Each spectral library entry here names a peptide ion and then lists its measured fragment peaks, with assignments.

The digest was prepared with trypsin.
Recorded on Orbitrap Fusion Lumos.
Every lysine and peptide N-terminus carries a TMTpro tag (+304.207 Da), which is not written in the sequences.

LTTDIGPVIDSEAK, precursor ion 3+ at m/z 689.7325
905.525 <100> b6
735.420 <80> b4
522.357 <59> y2
848.504 <44> b5
451.320 <43> y1
853.458 <36> y5
738.431 <27> y4
501.793 <23>
169.133 <20> PV-CO internal
1101.647 <18> b8
651.399 <15> y3
966.543 <13> y6
418.298 <11> b1
453.267 <10>
226.155 <10>
155.081 <10> GP internal
197.128 <9> PV internal
590.345 <9>
425.238 <8> PVID internal
835.446 <7> y5-H2O
254.149 <7> GPV internal
887.517 <7> b6-H2O
519.346 <7> b2
226.829 <6>
551.327 <6>
620.393 <6> b3
226.814 <6>
1073.654 <5> a8
305.215 <5> intact tag
820.509 <4> a5
339.238 <4>
444.260 <4>
482.261 <4>
948.534 <4> y6-H2O
230.170 <4>
734.420 <4>
904.520 <3>
388.288 <3>
424.755 <3>
633.386 <3> y3-H2O
521.355 <3>
310.213 <3> PVI internal
487.794 <3>
229.118 <3> DI internal
217.082 <3> TD internal
368.214 <3>
602.382 <3> b3-H2O
492.788 <2>
720.420 <2> y4-H2O
847.500 <2>
367.235 <2> IGPV internal
542.322 <2>
663.437 <2>
369.177 <2>
359.209 <2>
528.326 <2>
717.410 <2> b4-H2O
809.473 <2>
852.454 <2>
1065.604 <2> y7
314.099 <2>
1002.576 <2> b7
316.151 <2> IDS internal
298.140 <2> IDS-H2O internal
Confidence: confident, 99%

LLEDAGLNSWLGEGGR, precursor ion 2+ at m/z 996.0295
226.815 <100>
1836.932 <91>
226.831 <54>
1217.604 <40>
1574.749 <29>
418.298 <27> b1
1216.599 <26> y12
1834.929 <24>
1832.903 <23>
775.450 <20> b4
1830.903 <18>
1332.626 <18> y13 13C
660.421 <15> b3
390.303 <15> a1
289.160 <14> y3
305.212 <13> intact tag
1331.626 <13> y13
1461.677 <13> y14 13C
987.526 <12>
531.379 <12> b2
1819.905 <11>
1460.663 <10> y14
745.441 <9>
1145.559 <9> y11
903.505 <9> b6
977.265 <8>
1573.766 <8>
475.224 <8> y5
768.798 <7>
398.313 <7>
1276.083 <6>
553.071 <6>
219.560 <6>
119.281 <6>
Confidence: confident, 99%

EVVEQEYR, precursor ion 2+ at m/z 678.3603
1200.589 <100>
447.231 <42>
338.183 <35> y2
1196.574 <35>
939.513 <31>
1194.564 <29>
226.822 <25>
939.010 <22>
936.505 <18>
1325.719 <18>
595.283 <18> y4
632.393 <16> b3
230.170 <15>
1183.563 <15>
922.461 <15> y7
936.003 <13>
305.214 <12> intact tag
761.434 <12> b4
1198.589 <11>
406.263 <11> a1
707.430 <11>
1018.544 <11> b6
533.326 <11> b2
606.379 <10>
451.320 <10>
507.311 <10>
1195.681 <9>
661.409 <9>
938.507 <8>
663.364 <8>
434.258 <8> b1
889.494 <7> b5
669.406 <7>
505.330 <6> a2
321.156 <5> y2-NH3
430.207 <5>
576.367 <5>
724.325 <5> y5
1228.588 <5>
1198.718 <4>
1126.541 <4>
392.246 <4>
931.008 <4>
562.260 <4>
823.385 <4> y6
1170.597 <4>
793.960 <4>
258.108 <4>
388.286 <4>
333.188 <4>
1271.656 <4>
793.464 <4>
851.490 <4>
879.488 <4>
875.515 <3>
713.886 <3>
233.185 <3>
775.473 <3>
489.299 <3>
354.219 <3>
1308.685 <3>
232.177 <3>
1225.583 <3>
736.458 <3>
Confidence: confident, 99%

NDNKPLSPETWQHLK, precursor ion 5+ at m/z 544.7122
928.468 <100>
409.218 <94>
680.392 <87> b7-H2O(2+)
931.476 <74>
933.485 <74>
927.466 <64>
540.818 <52> b4(2+)
175.118 <29>
305.214 <27> intact tag
226.816 <27>
843.455 <21>
451.319 <19> y1
418.297 <19>
564.403 <16> y2
388.287 <16>
672.375 <15> y8(2+) 13C
534.283 <15> b2
671.875 <15> y8(2+)
914.492 <15>
526.822 <14>
701.459 <13> y3
424.234 <10>
910.443 <9>
671.312 <9>
859.447 <9>
957.465 <9>
565.362 <8>
226.832 <8>
715.891 <8> y9(2+) 13C
715.391 <8> y9(2+)
229.129 <7>
442.273 <7>
367.692 <7>
419.258 <6> b1
558.824 <6> y6(2+)
535.801 <6>
230.169 <6>
665.353 <6>
654.357 <5>
856.434 <5>
648.326 <5> b3
323.224 <5>
360.881 <5>
390.306 <5>
473.768 <4>
815.458 <4>
820.960 <4> y11(2+) 13C
448.252 <4> y8(3+)
745.370 <4>
298.176 <4> PLS internal
392.191 <4>
302.157 <4>
820.463 <3> y11(2+)
246.155 <3>
889.487 <3>
738.928 <3>
663.366 <3> y8-NH3(2+)
871.453 <3>
654.289 <3>
328.148 <3> PET internal
772.432 <3>
351.234 <3> y3(2+)
829.515 <3> y4
1311.682 <3>
Confidence: confident, 99%